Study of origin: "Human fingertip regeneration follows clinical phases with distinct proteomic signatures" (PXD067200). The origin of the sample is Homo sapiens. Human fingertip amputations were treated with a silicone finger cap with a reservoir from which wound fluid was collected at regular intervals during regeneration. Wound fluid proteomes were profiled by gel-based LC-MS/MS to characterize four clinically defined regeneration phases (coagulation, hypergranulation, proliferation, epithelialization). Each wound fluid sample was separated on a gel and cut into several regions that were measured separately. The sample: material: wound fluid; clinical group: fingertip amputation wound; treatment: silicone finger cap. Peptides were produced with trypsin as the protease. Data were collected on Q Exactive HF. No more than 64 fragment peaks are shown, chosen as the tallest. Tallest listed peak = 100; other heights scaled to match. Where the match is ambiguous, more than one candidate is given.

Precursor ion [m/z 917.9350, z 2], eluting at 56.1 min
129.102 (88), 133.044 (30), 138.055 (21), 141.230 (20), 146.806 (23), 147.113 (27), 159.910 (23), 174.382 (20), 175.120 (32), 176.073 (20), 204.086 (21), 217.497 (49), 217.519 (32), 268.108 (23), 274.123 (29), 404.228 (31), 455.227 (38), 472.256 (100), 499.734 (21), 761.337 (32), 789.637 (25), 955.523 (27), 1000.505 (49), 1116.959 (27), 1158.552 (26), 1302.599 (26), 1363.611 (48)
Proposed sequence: KLC(cam)MGSGLNLC(cam)EPNNK - 90%
Formula: C74H127N23O25S3
Calculated monoisotopic mass: 1833.8536 Da
Error: +1.0 ppm
Termini: one end was not made by the enzyme
Order not fixed by the main ion series: K1-M4, G5-S6, G7-L10, C11-E12, P13-N15
Peak identities: 147.113: y1; 472.256: y4; 761.337: y6; 1158.552: y10; 1302.599: y12; 1363.611: b12; 129.102: y1-H2O; 455.227: y4-NH3; 133.044: immonium C(cam)